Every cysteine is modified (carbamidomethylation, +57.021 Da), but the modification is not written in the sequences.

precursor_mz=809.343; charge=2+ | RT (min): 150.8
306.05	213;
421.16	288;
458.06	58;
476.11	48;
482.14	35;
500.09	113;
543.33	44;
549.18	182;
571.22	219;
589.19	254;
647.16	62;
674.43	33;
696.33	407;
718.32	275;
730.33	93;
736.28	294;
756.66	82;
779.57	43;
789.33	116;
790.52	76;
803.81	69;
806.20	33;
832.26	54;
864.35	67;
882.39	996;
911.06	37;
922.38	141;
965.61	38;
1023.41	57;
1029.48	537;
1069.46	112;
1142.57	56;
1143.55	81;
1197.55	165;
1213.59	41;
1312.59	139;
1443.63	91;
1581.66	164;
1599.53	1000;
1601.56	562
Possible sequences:
  ASMDALFADFQDMR 99%
Modified residues: none
Calculated mass: 1616.6963 Da
Residues whose order the peaks leave open: A1-S2, M3-D4, A8-D9
Labelled peaks:
ion	m/z
y2	306.05
y3	421.16
y4	549.18
y5	696.33
y7	882.39
y8	1029.48
y9	1142.57
y10	1213.59
y12^2+	730.33
b5	476.11
b6	589.19
b7	736.28
b9	922.38
b10	1069.46
b11	1197.55
b12	1312.59
b13	1443.63
y7-18	864.35
b5-18	458.06
b6-18	571.22
b7-18	718.32
b8-18	789.33
b8-18 isotope	790.52

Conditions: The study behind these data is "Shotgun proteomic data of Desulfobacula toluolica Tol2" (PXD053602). This sample is of Desulfobacula toluolica Tol2 origin. Cell pellets lysed in urea/thiourea buffer, reduced, alkylated, trypsin digested in solution; 1 µg peptides separated by nanoLC (25 cm C18, 240-min gradient) and analysed on an amaZon speed ETD ion trap, positive mode, top-20 MS/MS. The sample: strain: Tol2; material: cells. The enzyme used for digestion was trypsin. Note that the instrument was Bruker Daltonics amaZon series. Fragment m/z values are accurate only to about 0.5.